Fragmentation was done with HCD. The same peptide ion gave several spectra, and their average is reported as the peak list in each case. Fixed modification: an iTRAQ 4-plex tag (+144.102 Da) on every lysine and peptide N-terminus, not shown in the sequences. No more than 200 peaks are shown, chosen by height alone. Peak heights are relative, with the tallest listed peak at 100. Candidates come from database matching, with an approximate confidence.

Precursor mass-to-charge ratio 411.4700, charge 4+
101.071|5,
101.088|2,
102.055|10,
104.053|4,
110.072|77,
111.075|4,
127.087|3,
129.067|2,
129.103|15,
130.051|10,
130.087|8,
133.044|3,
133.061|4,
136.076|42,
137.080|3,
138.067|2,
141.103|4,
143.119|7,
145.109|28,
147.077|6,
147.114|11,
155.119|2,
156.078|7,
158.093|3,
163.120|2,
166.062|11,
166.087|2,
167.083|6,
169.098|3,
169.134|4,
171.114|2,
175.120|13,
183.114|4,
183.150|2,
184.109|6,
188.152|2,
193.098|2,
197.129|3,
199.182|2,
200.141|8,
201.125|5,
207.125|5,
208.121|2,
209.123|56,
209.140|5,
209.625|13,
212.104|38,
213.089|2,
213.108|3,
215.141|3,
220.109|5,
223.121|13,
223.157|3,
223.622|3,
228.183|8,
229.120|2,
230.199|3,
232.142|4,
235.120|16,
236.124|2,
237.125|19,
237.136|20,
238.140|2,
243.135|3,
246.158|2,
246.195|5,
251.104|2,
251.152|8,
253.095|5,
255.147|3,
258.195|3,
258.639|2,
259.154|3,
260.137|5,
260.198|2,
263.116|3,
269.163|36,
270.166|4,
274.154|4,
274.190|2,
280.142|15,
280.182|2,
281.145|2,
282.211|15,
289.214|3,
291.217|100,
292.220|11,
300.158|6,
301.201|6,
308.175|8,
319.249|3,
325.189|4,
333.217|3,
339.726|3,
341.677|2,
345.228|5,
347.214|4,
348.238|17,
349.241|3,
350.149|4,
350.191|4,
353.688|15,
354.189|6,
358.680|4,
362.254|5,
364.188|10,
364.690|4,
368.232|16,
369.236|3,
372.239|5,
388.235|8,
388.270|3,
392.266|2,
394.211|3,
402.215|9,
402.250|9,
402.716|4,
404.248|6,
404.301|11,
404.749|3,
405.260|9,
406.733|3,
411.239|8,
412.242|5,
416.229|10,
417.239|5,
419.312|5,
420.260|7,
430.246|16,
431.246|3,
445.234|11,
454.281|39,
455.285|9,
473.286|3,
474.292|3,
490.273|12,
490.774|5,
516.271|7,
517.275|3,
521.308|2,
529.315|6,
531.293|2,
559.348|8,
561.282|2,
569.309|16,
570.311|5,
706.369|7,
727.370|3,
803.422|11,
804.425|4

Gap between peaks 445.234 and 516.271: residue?
Spacing 71.037 -> alanine (A), residue mass 71.037.

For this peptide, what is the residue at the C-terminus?
K = lysine.

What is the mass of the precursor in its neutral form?
Taking the proton mass 1.00728 off the m/z and then multiplying by 4 gives 1641.851 Da.

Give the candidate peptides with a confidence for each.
{"YHAPNIPHDYK": 0.99}

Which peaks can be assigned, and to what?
[(110.07, "imm. H"), (111.08, "imm. H iso1"), (136.08, "imm. Y"), (137.08, "imm. Y iso1"), (145.11, "intact tag"), (223.12, "b2 2+"), (223.62, "b2 2+ iso1"), (258.64, "b3 2+"), (274.19, "y1-NH3"), (280.18, "a1"), (291.22, "y1"), (292.22, "y1 iso1"), (308.18, "b1"), (325.19, "int. PNI"), (350.15, "int. PHD"), (353.69, "y4 2+"), (354.19, "y4 2+ iso1"), (364.19, "b5 2+"), (364.69, "b5 2+ iso1"), (402.22, "y5 2+"), (402.72, "y5 2+ iso1"), (417.24, "a2"), (445.23, "b2"), (454.28, "y2"), (455.29, "y2 iso1"), (516.27, "b3"), (517.28, "b3 iso1"), (569.31, "y3"), (570.31, "y3 iso1"), (706.37, "y4"), (727.37, "b5"), (803.42, "y5"), (804.43, "y5 iso1")]

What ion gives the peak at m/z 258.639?
At m/z 258.639 the ion is b3 2+, which denotes the first 3 residues (YHA), charge 2+.

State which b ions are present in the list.
b1, b2, b3 and b5.